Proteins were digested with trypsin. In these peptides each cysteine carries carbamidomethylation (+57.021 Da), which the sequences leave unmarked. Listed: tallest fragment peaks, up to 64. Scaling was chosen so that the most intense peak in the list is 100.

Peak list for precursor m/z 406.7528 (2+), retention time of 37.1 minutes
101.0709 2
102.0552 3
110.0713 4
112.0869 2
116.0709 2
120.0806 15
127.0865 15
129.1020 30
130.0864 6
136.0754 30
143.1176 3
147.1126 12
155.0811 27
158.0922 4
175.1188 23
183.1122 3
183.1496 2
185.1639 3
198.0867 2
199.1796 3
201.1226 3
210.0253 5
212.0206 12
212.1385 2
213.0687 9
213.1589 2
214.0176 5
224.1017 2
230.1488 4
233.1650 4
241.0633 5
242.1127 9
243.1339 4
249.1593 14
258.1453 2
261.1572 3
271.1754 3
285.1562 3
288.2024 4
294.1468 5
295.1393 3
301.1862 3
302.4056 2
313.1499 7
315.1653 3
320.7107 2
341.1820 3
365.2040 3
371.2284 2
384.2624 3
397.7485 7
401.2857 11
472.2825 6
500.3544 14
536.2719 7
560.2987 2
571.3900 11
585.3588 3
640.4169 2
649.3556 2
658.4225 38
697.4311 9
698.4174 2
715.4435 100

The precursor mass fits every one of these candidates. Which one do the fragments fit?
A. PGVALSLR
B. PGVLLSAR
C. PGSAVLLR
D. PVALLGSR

Option C, PGSAVLLR. How many b and y ions does each candidate match? 5 for A, 4 for B, 10 for C and 2 for D.

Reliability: almost certain
Identified fragments:
ion	m/z
y7	715.4435
y6	658.4225
b2	155.0811
y1	175.1188
a2	127.0865
y4	500.3544
y3	401.2857
y5	571.3900
b3	242.1127
y7-H2O	697.4311
b4	313.1499
precursor-H2O 2+	397.7485
y2	288.2024
y1-NH3	158.0922
GSAV internal	315.1653
y3-NH3	384.2624
y2-NH3	271.1754
b4-H2O	295.1393
VL-CO internal	185.1639
a4	285.1562
Imm-R-NH3	112.0869
b3-H2O	224.1017
VL internal	213.1589
y6-H2O 2+	320.7107
SAVL internal	371.2284
SAV internal	258.1453
y7-NH3	698.4174
y6-H2O	640.4169